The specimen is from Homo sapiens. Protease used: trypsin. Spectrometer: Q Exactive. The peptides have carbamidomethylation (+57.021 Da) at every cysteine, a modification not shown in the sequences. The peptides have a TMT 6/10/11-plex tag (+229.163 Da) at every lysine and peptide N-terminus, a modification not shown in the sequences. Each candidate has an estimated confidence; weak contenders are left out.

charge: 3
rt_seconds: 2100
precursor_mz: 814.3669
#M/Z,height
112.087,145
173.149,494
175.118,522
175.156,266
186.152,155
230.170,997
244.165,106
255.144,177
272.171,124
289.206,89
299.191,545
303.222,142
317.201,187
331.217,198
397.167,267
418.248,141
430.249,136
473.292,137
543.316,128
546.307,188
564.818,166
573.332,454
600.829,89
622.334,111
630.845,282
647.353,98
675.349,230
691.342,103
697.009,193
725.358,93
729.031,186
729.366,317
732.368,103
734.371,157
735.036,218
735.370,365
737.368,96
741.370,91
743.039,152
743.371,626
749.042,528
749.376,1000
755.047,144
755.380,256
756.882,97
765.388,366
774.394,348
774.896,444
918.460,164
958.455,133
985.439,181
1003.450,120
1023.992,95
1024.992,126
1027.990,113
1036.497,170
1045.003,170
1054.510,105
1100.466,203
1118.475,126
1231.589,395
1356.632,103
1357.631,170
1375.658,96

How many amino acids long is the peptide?
Its length is 16 residues.

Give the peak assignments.
y(1) +R = 175.118; y(5)^2 = 473.292; y(7)^2 +AE = 573.332; y(8)^2 +D = 630.845; b(1) +T = 331.217; b(2) +S = 418.248; b(3) +Q = 546.307; b(4) +E = 675.349; b(5) +G = 732.368; y(7)-NH3^2 = 564.818; y(8)-NH3^2 = 622.334; a(1) = 303.222; a(4) = 647.353; imm(R-NH3) = 112.087; intact tag = 230.170

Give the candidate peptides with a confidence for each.
1) TSQEGS[+79.9663]S[+79.9663]DDAERKQER (99%)